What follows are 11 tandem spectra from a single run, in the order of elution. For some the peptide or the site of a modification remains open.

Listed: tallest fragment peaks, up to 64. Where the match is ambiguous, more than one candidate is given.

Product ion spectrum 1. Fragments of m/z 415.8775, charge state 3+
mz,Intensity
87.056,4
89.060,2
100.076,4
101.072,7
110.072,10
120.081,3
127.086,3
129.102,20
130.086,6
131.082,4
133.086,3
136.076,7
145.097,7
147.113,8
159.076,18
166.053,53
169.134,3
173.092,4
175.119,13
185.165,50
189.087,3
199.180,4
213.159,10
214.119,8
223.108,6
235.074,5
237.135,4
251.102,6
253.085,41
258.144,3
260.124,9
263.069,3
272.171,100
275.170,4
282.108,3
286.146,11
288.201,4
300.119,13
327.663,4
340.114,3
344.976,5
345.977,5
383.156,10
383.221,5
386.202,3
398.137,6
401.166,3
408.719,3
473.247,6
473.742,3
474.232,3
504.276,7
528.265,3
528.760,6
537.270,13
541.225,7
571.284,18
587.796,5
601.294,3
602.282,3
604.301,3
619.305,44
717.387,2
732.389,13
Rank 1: ATQEENRELR [85%]
Precursor error: -0.2 ppm
Backbone bonds with an ion: 5 of 9
Neutral mass: 1244.611 Da
Peak labels: 87.056: immonium N, 101.072: immonium Q, 145.097: a_2, 173.092: b_2, 175.119: y_1, 288.201: y_2, 408.719: y_6(2+), 528.265: y_8-H2O(2+), 528.760: y_8-NH3(2+), 537.270: y_8(2+), 541.225: b_5-H2O, 587.796: y_9(2+)

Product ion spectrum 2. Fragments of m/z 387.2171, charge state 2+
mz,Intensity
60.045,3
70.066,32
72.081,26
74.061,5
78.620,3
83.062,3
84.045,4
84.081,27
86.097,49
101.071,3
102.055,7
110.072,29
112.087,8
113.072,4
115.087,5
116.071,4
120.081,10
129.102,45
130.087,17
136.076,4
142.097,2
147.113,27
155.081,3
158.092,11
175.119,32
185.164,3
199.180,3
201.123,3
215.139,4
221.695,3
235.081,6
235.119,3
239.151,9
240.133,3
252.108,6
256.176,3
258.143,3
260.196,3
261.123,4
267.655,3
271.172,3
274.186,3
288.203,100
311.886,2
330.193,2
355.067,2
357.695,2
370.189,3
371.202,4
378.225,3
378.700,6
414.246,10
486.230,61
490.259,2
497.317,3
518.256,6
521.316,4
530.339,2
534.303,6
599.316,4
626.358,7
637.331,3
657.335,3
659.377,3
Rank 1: no peptide assigned
Neutral mass: 772.420 Da

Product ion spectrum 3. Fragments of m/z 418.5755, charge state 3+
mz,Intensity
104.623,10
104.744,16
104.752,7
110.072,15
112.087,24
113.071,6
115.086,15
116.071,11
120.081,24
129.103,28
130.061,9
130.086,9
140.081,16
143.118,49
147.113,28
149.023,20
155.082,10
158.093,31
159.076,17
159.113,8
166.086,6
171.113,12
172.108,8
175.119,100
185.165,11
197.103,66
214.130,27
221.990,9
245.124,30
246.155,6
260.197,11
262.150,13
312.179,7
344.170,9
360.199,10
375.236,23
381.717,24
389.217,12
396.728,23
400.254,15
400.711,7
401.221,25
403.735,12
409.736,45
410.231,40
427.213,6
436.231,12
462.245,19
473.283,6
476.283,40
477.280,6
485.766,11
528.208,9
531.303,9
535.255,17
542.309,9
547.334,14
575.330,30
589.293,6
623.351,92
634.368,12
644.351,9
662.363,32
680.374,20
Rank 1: GLLVAHLHEHK [75%]
Neutral mass: 1252.705 Da
Peak labels: 110.072: immonium H, 129.103: y_1-H2O, 130.086: y_1-NH3, 143.118: a_2, 147.113: y_1, 171.113: b_2, 400.711: y_6(2+), 436.231: y_7(2+), 485.766: y_8(2+), 542.309: y_9(2+)

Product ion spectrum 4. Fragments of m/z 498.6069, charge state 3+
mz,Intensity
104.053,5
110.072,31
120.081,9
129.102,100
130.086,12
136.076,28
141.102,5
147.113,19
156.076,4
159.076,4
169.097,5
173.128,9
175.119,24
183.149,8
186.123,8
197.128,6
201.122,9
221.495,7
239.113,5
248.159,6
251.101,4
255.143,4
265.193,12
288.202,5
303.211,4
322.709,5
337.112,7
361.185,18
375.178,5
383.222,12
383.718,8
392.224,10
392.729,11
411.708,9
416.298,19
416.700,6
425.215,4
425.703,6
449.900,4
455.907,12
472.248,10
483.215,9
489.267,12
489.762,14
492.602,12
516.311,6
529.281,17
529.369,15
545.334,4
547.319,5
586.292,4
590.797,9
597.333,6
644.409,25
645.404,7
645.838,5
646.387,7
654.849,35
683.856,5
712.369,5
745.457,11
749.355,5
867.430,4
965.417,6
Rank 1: unidentified
Neutral mass: 1492.799 Da

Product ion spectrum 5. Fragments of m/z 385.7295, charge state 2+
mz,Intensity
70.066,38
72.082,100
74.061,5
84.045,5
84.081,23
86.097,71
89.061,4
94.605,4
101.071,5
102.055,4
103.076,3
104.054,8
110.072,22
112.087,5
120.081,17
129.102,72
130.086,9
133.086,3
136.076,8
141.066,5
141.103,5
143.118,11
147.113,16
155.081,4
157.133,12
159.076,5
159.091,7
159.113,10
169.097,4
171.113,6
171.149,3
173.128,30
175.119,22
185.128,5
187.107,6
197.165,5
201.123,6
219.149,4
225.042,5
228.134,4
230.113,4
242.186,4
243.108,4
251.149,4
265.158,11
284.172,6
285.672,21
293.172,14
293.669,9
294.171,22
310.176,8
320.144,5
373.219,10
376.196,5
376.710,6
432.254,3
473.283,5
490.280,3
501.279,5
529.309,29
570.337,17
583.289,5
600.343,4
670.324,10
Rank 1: TVPANIR [70%]
Neutral mass: 769.444 Da
Peak labels: 70.066: immonium P, 72.082: immonium V, 74.061: a_1, 86.097: immonium L/I, 112.087: immonium R-NH3, 173.128: a_2, 175.119: y_1, 201.123: b_2, 285.672: y_5(2+), 473.283: y_4, 570.337: y_5

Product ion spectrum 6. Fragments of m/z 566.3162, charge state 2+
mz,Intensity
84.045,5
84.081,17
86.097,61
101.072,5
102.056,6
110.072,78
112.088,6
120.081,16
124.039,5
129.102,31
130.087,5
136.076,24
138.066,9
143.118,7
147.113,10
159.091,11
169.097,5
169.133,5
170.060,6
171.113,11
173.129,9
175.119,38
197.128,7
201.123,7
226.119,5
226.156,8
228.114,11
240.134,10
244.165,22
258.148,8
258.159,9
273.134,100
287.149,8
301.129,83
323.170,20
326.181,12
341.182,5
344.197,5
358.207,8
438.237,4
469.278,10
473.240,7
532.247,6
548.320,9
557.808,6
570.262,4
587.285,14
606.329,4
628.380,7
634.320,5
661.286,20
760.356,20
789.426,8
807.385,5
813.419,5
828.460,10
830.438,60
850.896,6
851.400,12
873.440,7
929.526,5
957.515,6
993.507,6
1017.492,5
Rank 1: FRAESVVPAR [90%]
Precursor error: -1.6 ppm
Backbone bonds with an ion: 4 of 9
Neutral mass: 1130.618 Da
Peak labels: 84.045: immonium E-H2O, 102.056: immonium E, 112.088: immonium R-NH3, 120.081: immonium F, 175.119: y_1, 287.149: b_2-NH3, 326.181: y_3-NH3, 557.808: prec-NH3(2+), 628.380: y_6, 789.426: b_7, 828.460: y_8, 929.526: a_9, 957.515: b_9
Looks chimeric with: HYPVFENPK, charge 2, m/z 565.79; its peaks: 147.113: y_1, 244.165: y_2, 301.129: b_2, 358.207: y_3, 634.320: y_5, 830.438: y_7, 993.507: y_8

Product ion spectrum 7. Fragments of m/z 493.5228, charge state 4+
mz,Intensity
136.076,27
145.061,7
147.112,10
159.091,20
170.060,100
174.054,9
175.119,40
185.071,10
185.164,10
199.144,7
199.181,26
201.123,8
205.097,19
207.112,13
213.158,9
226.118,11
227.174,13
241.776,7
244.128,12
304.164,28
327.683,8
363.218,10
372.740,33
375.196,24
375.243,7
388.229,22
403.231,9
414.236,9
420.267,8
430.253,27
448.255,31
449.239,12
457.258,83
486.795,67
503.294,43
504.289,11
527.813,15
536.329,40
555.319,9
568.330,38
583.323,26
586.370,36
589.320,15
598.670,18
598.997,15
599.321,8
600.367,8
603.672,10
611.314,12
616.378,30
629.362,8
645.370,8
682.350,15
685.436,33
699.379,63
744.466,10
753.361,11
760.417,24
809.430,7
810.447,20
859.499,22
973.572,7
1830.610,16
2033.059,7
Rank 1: none found
Neutral mass: 1970.062 Da

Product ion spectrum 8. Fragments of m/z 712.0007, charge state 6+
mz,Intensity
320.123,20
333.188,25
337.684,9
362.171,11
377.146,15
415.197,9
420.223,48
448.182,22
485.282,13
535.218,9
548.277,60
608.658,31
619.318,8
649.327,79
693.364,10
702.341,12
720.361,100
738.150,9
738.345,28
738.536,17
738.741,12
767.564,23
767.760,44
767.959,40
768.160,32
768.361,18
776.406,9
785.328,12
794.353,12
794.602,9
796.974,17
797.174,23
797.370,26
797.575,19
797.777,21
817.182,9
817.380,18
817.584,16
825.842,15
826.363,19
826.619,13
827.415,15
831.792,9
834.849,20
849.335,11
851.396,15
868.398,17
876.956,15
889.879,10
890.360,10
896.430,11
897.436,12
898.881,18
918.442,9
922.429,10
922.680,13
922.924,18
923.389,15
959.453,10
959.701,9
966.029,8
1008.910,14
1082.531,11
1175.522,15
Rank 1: no confident match
Neutral mass: 4265.961 Da

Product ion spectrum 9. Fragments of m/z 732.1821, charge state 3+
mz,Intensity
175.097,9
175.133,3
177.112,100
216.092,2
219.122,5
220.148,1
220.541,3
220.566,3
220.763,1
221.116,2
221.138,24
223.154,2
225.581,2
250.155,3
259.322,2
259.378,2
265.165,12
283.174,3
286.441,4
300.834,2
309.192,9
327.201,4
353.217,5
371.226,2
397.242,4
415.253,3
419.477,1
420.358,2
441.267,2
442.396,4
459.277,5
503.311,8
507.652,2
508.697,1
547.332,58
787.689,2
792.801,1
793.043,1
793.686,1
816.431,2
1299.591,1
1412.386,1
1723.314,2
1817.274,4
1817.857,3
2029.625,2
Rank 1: no confident match
Neutral mass: 2193.524 Da

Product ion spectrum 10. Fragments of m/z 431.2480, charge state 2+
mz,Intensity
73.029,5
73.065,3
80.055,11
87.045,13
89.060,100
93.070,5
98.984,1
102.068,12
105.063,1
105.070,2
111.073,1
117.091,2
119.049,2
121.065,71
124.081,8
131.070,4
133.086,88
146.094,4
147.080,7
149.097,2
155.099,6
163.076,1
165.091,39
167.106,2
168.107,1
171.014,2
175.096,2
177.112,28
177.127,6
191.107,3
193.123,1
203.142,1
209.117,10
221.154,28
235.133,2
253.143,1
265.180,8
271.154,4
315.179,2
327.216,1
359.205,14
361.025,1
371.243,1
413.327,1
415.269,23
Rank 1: none found
Neutral mass: 860.481 Da

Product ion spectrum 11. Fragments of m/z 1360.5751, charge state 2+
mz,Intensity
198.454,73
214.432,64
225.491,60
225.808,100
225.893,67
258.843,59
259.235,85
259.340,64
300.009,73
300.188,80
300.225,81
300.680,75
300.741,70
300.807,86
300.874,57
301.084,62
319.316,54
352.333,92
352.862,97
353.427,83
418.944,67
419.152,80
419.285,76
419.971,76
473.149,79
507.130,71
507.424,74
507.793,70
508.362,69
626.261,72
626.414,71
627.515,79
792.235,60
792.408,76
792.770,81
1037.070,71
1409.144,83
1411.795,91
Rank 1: unidentified
Neutral mass: 2719.136 Da

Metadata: Organism(s): Homo sapiens. Recorded for this sample: strain: HEK293; material: cell lysate; extract: GFP-Trap affinity pull-down. Protein cleavage by trypsin. Acquisition: HCD on Q Exactive HF-X.